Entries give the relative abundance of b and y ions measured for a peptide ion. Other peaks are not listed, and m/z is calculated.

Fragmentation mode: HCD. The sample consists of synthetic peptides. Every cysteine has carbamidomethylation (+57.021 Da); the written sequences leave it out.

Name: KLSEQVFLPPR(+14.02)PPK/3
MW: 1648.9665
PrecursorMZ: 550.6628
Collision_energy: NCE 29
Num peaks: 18
293.663 2 b5^2
304.698 1 y5^2
341.218 2 y3
343.198 6 b6^2
353.224 51 y6^2
409.766 3 y7^2
416.732 4 b7^2
511.335 2 y4
586.320 12 b5
608.388 27 y5
685.388 41 b6
704.901 2 y12^2
705.441 100 y6
761.443 2 y13^2
818.525 12 y7
832.456 38 b7
945.540 12 b8
965.593 5 y8

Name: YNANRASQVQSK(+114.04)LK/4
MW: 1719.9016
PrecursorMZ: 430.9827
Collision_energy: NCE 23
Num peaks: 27
147.113 7 y1
260.197 16 y2
278.114 22 b2
295.187 3 y4^2
349.151 3 b3
359.216 6 y5^2
389.186 6 b7^2
408.751 3 y6^2
453.215 45 b8^2
481.939 14 y12^3
502.335 16 y3
502.749 21 b9^2
516.296 1 y8^2
519.953 11 y13^3
525.606 1 b13^3
566.778 5 b10^2
589.367 100 y4
610.294 4 b11^2
619.295 3 b5
686.886 5 y11^2
690.332 3 b6
717.425 36 y5
722.405 4 y12^2
777.364 3 b7
816.494 5 y6
905.422 15 b8
1004.491 2 b9

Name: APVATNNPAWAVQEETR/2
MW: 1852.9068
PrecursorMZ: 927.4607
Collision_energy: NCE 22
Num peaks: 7
662.310 40 y5
668.336 60 b7
761.379 20 y6
832.416 60 y7
1018.495 20 y8
1186.585 100 y10
1300.628 20 y11

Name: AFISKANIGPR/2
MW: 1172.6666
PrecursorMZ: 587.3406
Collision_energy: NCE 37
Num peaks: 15
175.119 13 y1
219.113 41 b2
272.172 5 y2
329.193 13 y3
332.197 5 b3
378.230 11 y7^2
421.746 11 y8^2
442.277 7 y4
478.288 6 y9^2
551.822 2 y10^2
556.320 18 y5
627.357 59 y6
755.452 26 y7
842.484 100 y8
955.568 33 y9

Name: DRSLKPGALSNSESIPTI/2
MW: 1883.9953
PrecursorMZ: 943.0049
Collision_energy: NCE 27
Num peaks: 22
233.150 7 y2
272.135 2 b2
330.202 100 y3
443.286 4 y4
472.251 7 b4
600.346 31 b5
678.349 10 b13^2
697.399 1 b6
721.865 35 b14^2
754.421 2 b7
778.407 79 b15^2
825.458 3 b8
826.934 7 b16^2
877.458 14 b17^2
885.491 8 y17^2
938.542 5 b9
1025.574 2 b10
1139.617 1 b11
1285.663 7 y13
1355.691 2 b13
1442.723 1 b14
1555.807 8 b15

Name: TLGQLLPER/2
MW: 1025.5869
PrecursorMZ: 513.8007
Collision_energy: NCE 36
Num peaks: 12
175.119 15 y1
215.139 21 b2
272.160 3 b3
304.162 1 y2
400.219 3 b4
401.214 39 y3
513.303 2 b5
514.298 31 y4
627.382 35 y5
755.441 9 y6
812.462 100 y7
925.547 2 y8

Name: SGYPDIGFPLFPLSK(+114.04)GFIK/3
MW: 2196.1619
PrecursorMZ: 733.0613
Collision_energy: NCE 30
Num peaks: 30
145.061 3 b2
147.113 6 y1
260.197 3 y2
308.124 19 b3
397.232 1 y6^2
407.265 2 y3
464.287 7 y4
502.300 84 y8^2
520.204 2 b5
575.835 21 y9^2
633.288 5 b6
680.903 29 y11^2
690.309 3 b7
706.425 5 y5
754.437 5 y12^2
782.948 4 y13^2
793.457 22 y6
837.378 11 b8
839.490 5 y14^2
897.003 2 y15^2
906.541 11 y7
934.430 2 b9
945.530 47 y16^2
1003.594 100 y8
1047.515 8 b10
1150.662 15 y9
1194.583 2 b11
1263.746 3 y10
1360.799 31 y11
1564.889 2 y13